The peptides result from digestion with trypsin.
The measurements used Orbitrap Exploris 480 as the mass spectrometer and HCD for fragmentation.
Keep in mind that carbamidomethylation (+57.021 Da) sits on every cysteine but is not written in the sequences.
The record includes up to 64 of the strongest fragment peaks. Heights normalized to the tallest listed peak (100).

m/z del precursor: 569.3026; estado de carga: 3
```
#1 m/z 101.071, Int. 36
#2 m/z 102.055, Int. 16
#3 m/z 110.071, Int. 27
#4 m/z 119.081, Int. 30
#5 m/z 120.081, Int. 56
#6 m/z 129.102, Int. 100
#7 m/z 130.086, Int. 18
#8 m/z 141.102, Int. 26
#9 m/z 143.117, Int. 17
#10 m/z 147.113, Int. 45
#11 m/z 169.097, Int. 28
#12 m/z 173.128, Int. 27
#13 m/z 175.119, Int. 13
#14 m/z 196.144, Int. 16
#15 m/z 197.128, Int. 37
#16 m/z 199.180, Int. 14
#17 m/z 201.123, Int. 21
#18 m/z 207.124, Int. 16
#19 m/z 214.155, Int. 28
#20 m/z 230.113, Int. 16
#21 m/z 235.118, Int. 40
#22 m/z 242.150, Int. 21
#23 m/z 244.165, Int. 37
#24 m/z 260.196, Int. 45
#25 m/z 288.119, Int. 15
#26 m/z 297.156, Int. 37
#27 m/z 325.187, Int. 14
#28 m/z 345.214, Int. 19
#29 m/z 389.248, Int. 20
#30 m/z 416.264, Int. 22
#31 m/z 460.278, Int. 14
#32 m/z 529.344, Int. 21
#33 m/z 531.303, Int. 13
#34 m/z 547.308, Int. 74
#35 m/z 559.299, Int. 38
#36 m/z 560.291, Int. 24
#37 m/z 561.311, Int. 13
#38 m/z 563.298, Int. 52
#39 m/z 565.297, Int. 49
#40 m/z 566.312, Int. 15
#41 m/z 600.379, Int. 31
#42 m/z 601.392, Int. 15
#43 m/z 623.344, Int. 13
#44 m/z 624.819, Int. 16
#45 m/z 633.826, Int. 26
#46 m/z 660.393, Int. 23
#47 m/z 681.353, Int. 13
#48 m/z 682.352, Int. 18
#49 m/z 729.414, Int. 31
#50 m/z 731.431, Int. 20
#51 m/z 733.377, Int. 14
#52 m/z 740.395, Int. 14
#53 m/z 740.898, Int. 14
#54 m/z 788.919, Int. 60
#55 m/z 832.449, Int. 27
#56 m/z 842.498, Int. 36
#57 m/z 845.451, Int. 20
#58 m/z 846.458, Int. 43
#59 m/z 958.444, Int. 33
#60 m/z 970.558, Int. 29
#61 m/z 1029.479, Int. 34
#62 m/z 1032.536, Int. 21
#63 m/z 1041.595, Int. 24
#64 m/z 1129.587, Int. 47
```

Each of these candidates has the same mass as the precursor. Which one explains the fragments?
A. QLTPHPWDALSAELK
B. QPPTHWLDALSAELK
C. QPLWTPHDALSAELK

Option A: QLTPHPWDALSAELK. Counting the matched b and y ions gives 13 for A, 8 for B and 8 for C.

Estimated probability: 99%
Assigned peaks: y1 +K 147.113; y2 +L 260.196; y4 +AE 460.278; y5 +S 547.308; y6 +L 660.393; y7 +A 731.431; y8 +D 846.458; y9 +W 1032.536; y10 +P 1129.587; y10++ 565.297; y11++ +H 633.826; y12++ +P 682.352; b2 +QL 242.150; y1-H2O 129.102; y1-NH3 130.086; y11-H2O++ 624.819; b3-H2O 325.187; b5-H2O 559.299; b8-NH3 958.444; b9-NH3 1029.479; a1 101.071; a2 214.155; precursor-H2O+++ 563.298; LS-CO internal 173.128; LS internal 201.123; PH-CO internal 207.124; PH internal 235.118; SAE internal 288.119; Imm-E 102.055; Imm-H 110.071